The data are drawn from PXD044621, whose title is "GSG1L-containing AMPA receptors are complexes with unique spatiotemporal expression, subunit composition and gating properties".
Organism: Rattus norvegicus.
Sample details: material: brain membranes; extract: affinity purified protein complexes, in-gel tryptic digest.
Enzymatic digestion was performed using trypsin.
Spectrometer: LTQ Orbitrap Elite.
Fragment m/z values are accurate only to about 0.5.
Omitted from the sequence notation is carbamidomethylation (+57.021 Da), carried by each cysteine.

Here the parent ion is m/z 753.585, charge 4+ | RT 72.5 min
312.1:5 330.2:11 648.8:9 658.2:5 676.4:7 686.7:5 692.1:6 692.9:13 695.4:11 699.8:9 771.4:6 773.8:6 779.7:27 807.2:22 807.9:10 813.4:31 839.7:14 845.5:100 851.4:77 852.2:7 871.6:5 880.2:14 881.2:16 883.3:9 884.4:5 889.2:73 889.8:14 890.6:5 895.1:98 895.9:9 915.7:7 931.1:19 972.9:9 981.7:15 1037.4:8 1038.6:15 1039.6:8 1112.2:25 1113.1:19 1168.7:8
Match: [Formyl]-STLMNTLFNTTFETEEASHHEECVR (long shot); or S[Formyl]TLMNTLFNTTFETEEASHHEECVR (long shot)
Too few site-determining ions to place the modification firmly.
Peaks accounted for (top candidate): 931.1 = y15^2; 981.7 = y16^2; 1038.6 = y17^2; 692.9 = y17^3; 1112.2 = y18^2; 1168.7 = y19^2; 779.7 = y19^3; 813.4 = y20^3; 851.4 = y21^3; 895.1 = y22^3; 330.2 = b3; 676.4 = b6; 312.1 = b3-H2O; 658.2 = b6-H2O; 771.4 = b7-H2O; 807.2 = y13^2 or y20-H2O^3; 880.2 = b15^2 or y14^2; 972.9 = y16-NH3^2 or y16-H2O^2